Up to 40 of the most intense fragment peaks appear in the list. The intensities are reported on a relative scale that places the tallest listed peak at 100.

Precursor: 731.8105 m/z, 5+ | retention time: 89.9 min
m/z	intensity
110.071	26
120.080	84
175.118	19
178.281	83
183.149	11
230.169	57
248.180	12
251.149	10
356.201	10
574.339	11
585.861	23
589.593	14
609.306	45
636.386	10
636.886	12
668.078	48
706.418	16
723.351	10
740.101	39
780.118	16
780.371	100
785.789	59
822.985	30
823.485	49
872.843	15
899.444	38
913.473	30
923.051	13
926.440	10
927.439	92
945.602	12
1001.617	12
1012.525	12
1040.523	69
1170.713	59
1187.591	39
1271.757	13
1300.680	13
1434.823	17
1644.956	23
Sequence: (tmt)-TYDNGFLFIHTDK(tmt)PIYTPQQSVK(tmt)VR (99%)
Formula: C161[13C]12H267N38[15N]3O45
Calculated monoisotopic mass: 3654.0178 Da
Mass error: -0.5 ppm
Bonds covered: 16 of 24
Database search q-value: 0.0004
Order not fixed by the main ion series: T1-D3, P14-I15, P18-Q19, Q20-V24
Identified fragments: H immonium at 110.071; F immonium at 120.080; y(1) at 175.118; tag ion at 230.169; IH internal at 251.149; TDK(tmt) internal at 574.339; y(8)++ at 585.861; b(3) at 609.306; y(9)++ at 636.386; y(9)++ M+1 at 636.886; y(13)+++ at 668.078; y(14)+++ at 706.418; b(4) at 723.351; y(15)+++ at 740.101; b(5) at 780.371; y(16)+++ at 785.789; y(12)++ at 822.985; y(17)+++ at 823.485; a(6) at 899.444; b(6) at 927.439; y(6) at 945.602; y(13)++ at 1001.617; a(7) at 1012.525; b(7) at 1040.523; y(8) at 1170.713; b(8) at 1187.591; y(9) at 1271.757; b(9) at 1300.680; y(10) at 1434.823; y(12) at 1644.956

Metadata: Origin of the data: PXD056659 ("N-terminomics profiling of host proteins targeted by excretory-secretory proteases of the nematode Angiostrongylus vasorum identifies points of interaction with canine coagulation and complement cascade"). Species in the dataset: Canis lupus familiaris and Angiostrongylus vasorum. Sample conditions: material: serum; health: healthy; tmt channels: Angiostrongylus vasorum ESP-treated and PBS control, 5 dogs each; extract: post-polymer N-terminal peptides (TAILS). Digest: trypsin. Instrument: Orbitrap Fusion Lumos; fragmentation: HCD.